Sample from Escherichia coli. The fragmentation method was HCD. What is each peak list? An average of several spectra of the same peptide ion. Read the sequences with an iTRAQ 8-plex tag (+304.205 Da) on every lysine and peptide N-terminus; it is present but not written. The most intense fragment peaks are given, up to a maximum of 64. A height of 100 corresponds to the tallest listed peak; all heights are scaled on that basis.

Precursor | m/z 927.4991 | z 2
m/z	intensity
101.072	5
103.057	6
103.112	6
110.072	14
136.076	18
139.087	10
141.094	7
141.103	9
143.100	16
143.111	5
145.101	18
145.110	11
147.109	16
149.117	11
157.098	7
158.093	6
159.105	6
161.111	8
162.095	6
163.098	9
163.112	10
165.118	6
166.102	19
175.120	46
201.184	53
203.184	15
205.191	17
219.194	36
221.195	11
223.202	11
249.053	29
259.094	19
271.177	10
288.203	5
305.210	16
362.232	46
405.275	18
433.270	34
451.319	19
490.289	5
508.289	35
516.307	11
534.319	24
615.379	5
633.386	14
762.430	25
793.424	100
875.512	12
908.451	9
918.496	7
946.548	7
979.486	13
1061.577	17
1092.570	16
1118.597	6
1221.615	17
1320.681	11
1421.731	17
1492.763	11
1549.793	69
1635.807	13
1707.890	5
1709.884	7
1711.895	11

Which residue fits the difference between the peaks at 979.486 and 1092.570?
The gap equals 113.084 and corresponds to leucine or isoleucine (L/I), which has a residue mass of 113.084.

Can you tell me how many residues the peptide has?
Peptide length = 15 residues.

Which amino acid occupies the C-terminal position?
Arginine, R.

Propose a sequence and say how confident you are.
1. GATVELADGVEGYLR (0.99)

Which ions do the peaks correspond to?
y7: 793.424
b1: 362.232
y1: 175.120
y4: 508.289
b2: 433.270
b5: 762.430
b3: 534.319
Imm-Y: 136.076
a2: 405.275
y13: 1421.731
y11: 1221.615
b8: 1061.577
y10: 1092.570
whole tag: 305.210
b4: 633.386
y9: 979.486
b6: 875.512
y12: 1320.681
b3-H2O: 516.307
y14: 1492.763
y2-NH3: 271.177
y8: 908.451
parent-H2O(2+): 918.496
int. GV: 157.098
b7: 946.548
y1-NH3: 158.093
b9: 1118.597
b4-H2O: 615.379
y2: 288.203

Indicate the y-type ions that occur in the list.
y1, y2, y4, y7, y8, y9, y10, y11, y12, y13 and y14.

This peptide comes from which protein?
Small ribosomal subunit protein bS1 (rpsA, P0AG67), residues 465 to 479.

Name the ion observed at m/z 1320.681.
mz=1320.681; ion=y12; description=the last 12 residues (VELADGVEGYLR), charge 1+

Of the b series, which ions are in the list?
b1, b2, b3, b4, b5, b6, b7, b8 and b9.